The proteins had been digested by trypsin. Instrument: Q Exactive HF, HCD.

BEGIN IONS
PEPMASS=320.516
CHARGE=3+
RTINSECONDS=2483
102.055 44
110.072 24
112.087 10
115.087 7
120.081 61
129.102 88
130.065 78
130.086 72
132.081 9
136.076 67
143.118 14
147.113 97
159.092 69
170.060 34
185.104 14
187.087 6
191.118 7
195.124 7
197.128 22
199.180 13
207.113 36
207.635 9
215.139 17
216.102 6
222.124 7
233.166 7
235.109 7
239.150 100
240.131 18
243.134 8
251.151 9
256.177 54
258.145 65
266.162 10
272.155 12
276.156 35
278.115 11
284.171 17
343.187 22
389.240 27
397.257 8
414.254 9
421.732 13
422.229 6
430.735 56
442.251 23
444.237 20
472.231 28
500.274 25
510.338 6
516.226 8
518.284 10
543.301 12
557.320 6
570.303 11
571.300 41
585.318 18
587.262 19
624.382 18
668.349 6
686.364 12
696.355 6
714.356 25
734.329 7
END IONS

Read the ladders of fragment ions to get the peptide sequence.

Given a precursor m/z of 320.516 and a charge of 3+, the neutral mass equals 958.526 Da.

We read the y series from the C-terminus, starting from water plus a proton (19.018):
y1 147.113: +128.095 = K
y2 276.156: +129.043 = E
y3 389.240: +113.084 = L/I
y4 518.284: +129.044 = E
How far from the last y ion to MH+? 441.25 = a gap of unknown composition

Reading the b ions from the N-terminus, with a proton (1.007) as the start:
b2 256.177: +255.170 = a gap that could be R + V
b4 571.300: +315.123 = a gap that could be E + W
Taking water and the last b ion from MH+ leaves 370.22 = a gap of unknown composition

Between the cleavages of b 256.177 and y 518.284, by the precursor mass: 186.08 = W

From these steps alone: <255.170>WELEK. Mass does not tell L from I, so L stands for either.

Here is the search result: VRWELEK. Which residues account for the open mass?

The gap of 255.170 is VR, calculated 255.170.
Its calculated mass is 958.524 Da, and the precursor gives 958.526.

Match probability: 0.99
Ions assigned: 239.150 (b2-NH3), 147.113 (y1), 129.102 (y1-H2O), 130.086 (y1-NH3), 159.092 (immonium W), 258.145 (y2-H2O), 120.081 (b2-NH3++), 430.735 (y6++), 256.177 (b2), 102.055 (immonium E), 571.300 (b4), 276.156 (y2), 472.231 (RWE internal), 389.240 (y3), 500.274 (y4-H2O), 343.187 (RW internal), 585.318 (RWEL internal), 215.139 (EL-CO internal), 421.732 (y6-H2O++), 543.301 (a4), 518.284 (y4), 112.087 (immonium R-NH3), 243.134 (EL internal), 195.124 (y3++)